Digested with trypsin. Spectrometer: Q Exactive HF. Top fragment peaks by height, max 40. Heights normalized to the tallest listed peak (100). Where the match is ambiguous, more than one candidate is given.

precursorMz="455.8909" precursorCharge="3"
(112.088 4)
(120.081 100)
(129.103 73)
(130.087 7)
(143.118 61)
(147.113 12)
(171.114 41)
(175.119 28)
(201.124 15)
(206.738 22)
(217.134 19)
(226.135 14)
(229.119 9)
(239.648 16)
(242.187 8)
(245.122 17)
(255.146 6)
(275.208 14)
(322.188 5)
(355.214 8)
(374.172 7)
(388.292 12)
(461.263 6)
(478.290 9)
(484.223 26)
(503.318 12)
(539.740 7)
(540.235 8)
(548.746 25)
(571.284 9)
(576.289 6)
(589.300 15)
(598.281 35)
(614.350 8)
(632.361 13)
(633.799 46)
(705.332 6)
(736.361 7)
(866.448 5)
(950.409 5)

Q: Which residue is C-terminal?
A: Arginine, i.e. R.

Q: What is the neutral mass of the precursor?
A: In daltons, 1364.651, from (m/z − 1.00728) × 3.

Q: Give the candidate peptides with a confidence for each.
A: VAVENMEDFRR (high, 99%)

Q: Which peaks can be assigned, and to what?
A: y1 = 175.12, y3 = 478.29, y3^2 = 239.65, y7^2 = 484.22, y8^2 = 548.75, y9^2 = 598.28, y10^2 = 633.80, b2 = 171.11, y3-NH3 = 461.26, y4-NH3 = 576.29, y5-NH3 = 705.33, y7-NH3 = 950.41, y8-H2O^2 = 539.74, y8-NH3^2 = 540.24, a2 = 143.12, a3 = 242.19, int(VE-CO) = 201.12, int(VE) = 229.12, imm(R-NH3) = 112.09, imm(F) = 120.08
Probably co-isolated: KPFESFEDLKK (3+), giving y1 = 147.11, y2 = 275.21, y3 = 388.29, y4 = 503.32, b5 = 589.30, y5 = 632.36